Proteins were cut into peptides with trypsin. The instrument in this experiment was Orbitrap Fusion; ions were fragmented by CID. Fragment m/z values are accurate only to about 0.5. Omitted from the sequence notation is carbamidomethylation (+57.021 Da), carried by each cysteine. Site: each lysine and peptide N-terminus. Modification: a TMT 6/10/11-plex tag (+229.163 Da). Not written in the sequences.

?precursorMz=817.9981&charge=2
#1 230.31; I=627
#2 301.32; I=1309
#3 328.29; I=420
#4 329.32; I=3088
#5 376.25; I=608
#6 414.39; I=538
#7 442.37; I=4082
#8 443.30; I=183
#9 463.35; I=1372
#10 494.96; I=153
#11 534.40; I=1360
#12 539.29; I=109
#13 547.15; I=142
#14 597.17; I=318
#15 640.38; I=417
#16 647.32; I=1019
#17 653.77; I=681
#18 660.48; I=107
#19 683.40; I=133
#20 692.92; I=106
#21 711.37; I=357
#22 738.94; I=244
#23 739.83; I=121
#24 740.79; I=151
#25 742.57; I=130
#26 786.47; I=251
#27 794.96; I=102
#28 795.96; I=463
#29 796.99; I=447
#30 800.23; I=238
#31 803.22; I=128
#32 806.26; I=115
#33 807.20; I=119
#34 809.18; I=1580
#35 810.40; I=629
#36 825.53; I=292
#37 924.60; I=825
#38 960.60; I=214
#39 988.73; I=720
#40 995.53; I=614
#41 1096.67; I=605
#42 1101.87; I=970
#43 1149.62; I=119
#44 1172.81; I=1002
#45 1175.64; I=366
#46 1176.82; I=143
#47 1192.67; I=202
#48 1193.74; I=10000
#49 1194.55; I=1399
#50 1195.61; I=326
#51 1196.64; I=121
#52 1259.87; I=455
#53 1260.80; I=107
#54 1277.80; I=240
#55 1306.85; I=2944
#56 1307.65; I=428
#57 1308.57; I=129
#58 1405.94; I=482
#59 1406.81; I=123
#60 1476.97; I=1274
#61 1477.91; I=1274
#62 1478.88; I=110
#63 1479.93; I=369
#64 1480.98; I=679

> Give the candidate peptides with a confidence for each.
VLPTANYLASK
Estimated confidence: near certain, 99%

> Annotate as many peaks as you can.
  376.25 y1
  463.35 y2
  534.40 y3
  647.32 y4
  924.60 y6
  995.53 y7
  1096.67 y8
  1193.74 y9
  1306.85 y10
  329.32 b1
  442.37 b2
  640.38 b4
  711.37 b5
  825.53 b6
  988.73 b7
  1101.87 b8
  1172.81 b9
  1259.87 b10
  1175.64 y9-H2O
  301.32 a1
  414.39 a2
  960.60 a7
  809.18 precursor-H2O²⁺
  443.30 b2 13C
  1176.82 y9-H2O 13C
  1194.55 y9 13C
  1260.80 b10 13C

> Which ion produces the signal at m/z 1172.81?
m/z 1172.81 is b9: the first 9 residues (VLPTANYLA), charge 1+.

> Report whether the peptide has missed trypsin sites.
It has none.